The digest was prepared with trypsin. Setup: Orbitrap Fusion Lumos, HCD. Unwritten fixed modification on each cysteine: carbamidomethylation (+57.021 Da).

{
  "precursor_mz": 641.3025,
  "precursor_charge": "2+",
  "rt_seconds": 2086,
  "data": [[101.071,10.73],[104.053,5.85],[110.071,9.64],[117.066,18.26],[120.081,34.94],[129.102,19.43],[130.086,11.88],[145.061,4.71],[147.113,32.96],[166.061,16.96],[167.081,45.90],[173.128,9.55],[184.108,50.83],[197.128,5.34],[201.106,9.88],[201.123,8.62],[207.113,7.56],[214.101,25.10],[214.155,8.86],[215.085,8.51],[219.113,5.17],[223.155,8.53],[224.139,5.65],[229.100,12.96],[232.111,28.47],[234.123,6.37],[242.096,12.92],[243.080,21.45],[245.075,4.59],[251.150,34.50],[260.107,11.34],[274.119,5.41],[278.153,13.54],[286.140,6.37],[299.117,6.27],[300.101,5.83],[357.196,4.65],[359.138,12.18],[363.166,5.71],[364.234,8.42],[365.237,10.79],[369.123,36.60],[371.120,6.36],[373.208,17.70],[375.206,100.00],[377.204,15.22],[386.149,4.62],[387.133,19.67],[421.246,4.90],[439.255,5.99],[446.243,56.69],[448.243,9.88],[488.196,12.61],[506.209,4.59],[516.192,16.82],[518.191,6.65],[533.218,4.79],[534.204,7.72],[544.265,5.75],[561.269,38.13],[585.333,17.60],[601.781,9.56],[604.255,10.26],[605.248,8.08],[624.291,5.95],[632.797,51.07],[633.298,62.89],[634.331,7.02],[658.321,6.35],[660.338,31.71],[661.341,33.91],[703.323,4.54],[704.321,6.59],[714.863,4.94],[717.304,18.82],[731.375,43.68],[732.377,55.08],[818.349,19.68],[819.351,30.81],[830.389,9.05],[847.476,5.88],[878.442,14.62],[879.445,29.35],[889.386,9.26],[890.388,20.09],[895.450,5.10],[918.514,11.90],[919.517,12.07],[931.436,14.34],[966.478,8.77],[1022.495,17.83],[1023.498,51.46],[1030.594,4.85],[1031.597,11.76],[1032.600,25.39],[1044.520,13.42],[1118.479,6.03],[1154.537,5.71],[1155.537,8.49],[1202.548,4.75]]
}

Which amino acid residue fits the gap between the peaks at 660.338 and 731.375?
The residue matching the gap of 71.037 is alanine (A), residue mass 71.037.

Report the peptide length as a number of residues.
Peptide length = 12 residues.

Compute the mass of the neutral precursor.
Subtract 1.00728 from the m/z and multiply the result by 2: 1280.590 Da.

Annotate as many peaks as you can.
147.113: y1 +K; 278.153: y2 +M; 375.206: y3 +P; 446.243: y4 +A; 561.269: y5 +D; 660.338: y6 +V; 731.375: y7 +A; 878.442: y8 +F; 1022.495: y10 +GS; 260.107: b2 +QM; 129.102: y1-18; 130.086: y1-17; 357.196: y3-18; 242.096: b2-18; 243.080: b2-17; 299.117: b3-18; 300.101: b3-17; 386.149: b4-18; 387.133: b4-17; 533.218: b5-18; 534.204: b5-17; 604.255: b6-18; 703.323: b7-18; 818.349: b8-18; 889.386: b9-18; 101.071: a1; 232.111: a2; 117.066: int GS-28; 145.061: int GS; 201.106: int PM-28; 219.113: int FA; 229.100: int PM; 286.140: int AVD; 363.166: int GSFA; 104.053: immonium M; 120.081: immonium F

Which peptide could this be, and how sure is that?
QMGSFAVDAPMK
Estimated confidence: 0.99